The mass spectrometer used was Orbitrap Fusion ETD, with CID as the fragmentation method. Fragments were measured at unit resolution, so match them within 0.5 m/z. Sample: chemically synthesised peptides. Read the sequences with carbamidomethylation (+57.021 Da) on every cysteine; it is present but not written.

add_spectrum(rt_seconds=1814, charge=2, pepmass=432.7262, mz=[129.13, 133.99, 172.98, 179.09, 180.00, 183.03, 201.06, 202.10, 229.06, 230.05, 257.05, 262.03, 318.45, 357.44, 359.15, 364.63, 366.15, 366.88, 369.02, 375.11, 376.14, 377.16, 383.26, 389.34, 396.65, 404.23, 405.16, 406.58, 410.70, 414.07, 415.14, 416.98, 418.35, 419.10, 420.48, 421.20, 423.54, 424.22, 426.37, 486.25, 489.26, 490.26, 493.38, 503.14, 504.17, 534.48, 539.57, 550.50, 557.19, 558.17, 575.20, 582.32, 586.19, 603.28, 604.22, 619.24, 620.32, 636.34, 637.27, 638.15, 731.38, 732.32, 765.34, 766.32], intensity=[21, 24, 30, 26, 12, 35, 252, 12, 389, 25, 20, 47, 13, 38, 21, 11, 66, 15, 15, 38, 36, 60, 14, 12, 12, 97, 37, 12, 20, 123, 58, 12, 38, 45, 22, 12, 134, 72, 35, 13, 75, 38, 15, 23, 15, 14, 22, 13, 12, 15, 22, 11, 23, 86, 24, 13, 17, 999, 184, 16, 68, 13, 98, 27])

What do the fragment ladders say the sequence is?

The precursor is at m/z 432.7262, its charge is 2+, and its neutral mass is 863.438 Da.

From a start of water plus a proton (19.018), the y ions read from the C-terminal end:
y1 133.99: +114.97 = D
y2 262.03: +128.04 = K/Q
y3 375.11: +113.08 = L/I
y4 489.26: +114.15 = N
y5 636.34: +147.08 = F
y6 765.34: +129.00 = E
Step from the last y ion to MH+: 99.11 = V

b series, N-terminal residue first, counted from a proton (1.007):
b2 229.06: +228.05 = a gap that may be D + L/I, or E + V, or M + P, or N + N (this step gives no order)
b3 376.14: +147.08 = F
b5 603.28: +227.14 = a gap that may be A + R, or K/Q + V, or L/I + N (this step gives no order)
b6 731.38: +128.10 = K/Q
Delta (MH+ - H2O - last b): 115.05 = D

The spectrum matches VEFNLKD, whose calculated mass is 863.439 Da. Caveat: nothing in these steps tells L from I or K from Q.

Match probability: 0.99
Fragment ions: {"133.99": "y1", "262.03": "y2", "375.11": "y3", "489.26": "y4", "636.34": "y5", "765.34": "y6", "229.06": "b2", "376.14": "b3", "603.28": "b5", "731.38": "b6", "586.19": "b5-NH3", "201.06": "a2", "423.54": "p-H2O++", "604.22": "b5 M+1", "637.27": "y5 M+1", "732.32": "b6 M+1", "766.32": "y6 M+1"}